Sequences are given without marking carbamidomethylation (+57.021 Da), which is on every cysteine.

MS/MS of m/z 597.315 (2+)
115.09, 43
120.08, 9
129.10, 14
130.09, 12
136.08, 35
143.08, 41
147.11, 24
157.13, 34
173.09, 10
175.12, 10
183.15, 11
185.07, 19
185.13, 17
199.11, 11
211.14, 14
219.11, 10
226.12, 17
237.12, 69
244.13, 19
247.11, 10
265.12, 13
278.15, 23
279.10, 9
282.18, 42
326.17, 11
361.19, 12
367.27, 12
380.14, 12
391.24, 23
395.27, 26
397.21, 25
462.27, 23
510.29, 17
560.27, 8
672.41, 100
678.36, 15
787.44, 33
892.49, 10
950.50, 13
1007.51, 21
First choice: AATYDPLALMK (99%)
PTMs: none | Molecular formula: C54H88N12O16S | Monoisotopic mass: 1192.6162 Da | Explained intensity: 82% | Backbone bonds with an ion: 8 of 10 | Measured neutral mass: 1192.615 Da | Residues the ladder does not order: P6-L7
Interpreted peaks:
115.09, 43 = a(2)
120.08, 9 = ?
129.10, 14 = y(1)-H2O
130.09, 12 = y(1)-NH3
136.08, 35 = imm. Y
143.08, 41 = b(2)
147.11, 24 = y(1)
157.13, 34 = internal LA-CO
173.09, 10 = internal AT
175.12, 10 = ?
183.15, 11 = internal PL-CO
185.07, 19 = ?
185.13, 17 = internal LA
199.11, 11 = ?
211.14, 14 = internal PL
219.11, 10 = ?
226.12, 17 = b(3)-H2O
237.12, 69 = internal TY-CO
244.13, 19 = b(3)
247.11, 10 = internal TY-H2O
265.12, 13 = internal TY
278.15, 23 = y(2)
279.10, 9 = internal YD
282.18, 42 = internal PLA
326.17, 11 = internal DPL
361.19, 12 = ?
367.27, 12 = ?
380.14, 12 = internal TYD
391.24, 23 = y(3)
395.27, 26 = internal PLAL
397.21, 25 = internal DPLA
462.27, 23 = y(4)
510.29, 17 = ?
560.27, 8 = ?
672.41, 100 = y(6)
678.36, 15 = ?
787.44, 33 = y(7)
892.49, 10 = ?
950.50, 13 = y(8)
1007.51, 21 = ?

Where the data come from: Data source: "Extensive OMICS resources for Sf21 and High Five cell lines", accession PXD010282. The study's record names Spodoptera frugiperda and Trichoplusia ni. Sample conditions: strain: Sf21; material: cells; extract: tryptic peptides, high pH reversed-phase prefractionated; method: MaxQuant Andromeda peak list, HCD FTMS. The digest was prepared with trypsin. Fragment peaks have been charge-reduced to 1+ wherever their charge could be determined.